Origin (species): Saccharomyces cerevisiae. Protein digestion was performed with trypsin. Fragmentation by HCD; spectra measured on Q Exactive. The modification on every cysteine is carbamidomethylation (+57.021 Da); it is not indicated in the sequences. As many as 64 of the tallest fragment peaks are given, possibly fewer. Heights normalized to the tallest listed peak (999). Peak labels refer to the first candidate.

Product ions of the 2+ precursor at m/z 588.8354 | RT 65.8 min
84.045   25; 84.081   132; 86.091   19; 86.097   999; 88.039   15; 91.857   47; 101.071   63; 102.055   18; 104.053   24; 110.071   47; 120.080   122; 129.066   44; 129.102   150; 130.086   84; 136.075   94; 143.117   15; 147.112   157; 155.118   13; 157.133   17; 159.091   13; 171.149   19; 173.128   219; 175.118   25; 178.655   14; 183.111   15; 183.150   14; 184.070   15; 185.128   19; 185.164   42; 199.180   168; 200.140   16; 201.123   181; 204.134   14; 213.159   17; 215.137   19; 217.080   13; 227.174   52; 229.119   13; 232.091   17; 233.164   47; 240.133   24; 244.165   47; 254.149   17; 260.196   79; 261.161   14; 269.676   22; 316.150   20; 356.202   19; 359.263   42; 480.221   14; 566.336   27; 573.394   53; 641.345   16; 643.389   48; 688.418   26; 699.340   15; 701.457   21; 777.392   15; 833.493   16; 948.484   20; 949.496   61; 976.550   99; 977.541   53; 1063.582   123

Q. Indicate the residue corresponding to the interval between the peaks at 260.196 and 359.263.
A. Measured gap 99.067 versus residue mass 99.068: a match to valine (V).

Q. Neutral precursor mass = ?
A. 1175.656 Da, where the mass equals 2 times (m/z − 1.00728).

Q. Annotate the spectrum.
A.
ion	m/z
y1 +K	147.112
y2 +L	260.196
y3 +V	359.263
y5 +TL	573.394
y6 +Q	701.457
y9 +GSM	976.550
y10 +S	1063.582
b2 +IS	201.123
y1-H2O	129.102
y1-NH3	130.086
b2-H2O	183.111
b3-H2O	240.133
a2	173.128
internal LV-CO	185.164
internal LV	213.159
internal TL	215.137
internal SGS	232.091
immonium Q-NH3	84.045
immonium K-NH3	84.081
immonium L/I	86.097
immonium Q	101.071
immonium M	104.053

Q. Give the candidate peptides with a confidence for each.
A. ISGSMQTLVLK [very strong]

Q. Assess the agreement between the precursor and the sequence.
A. The mass error is -1.8 ppm, as the calculated m/z is 588.8365.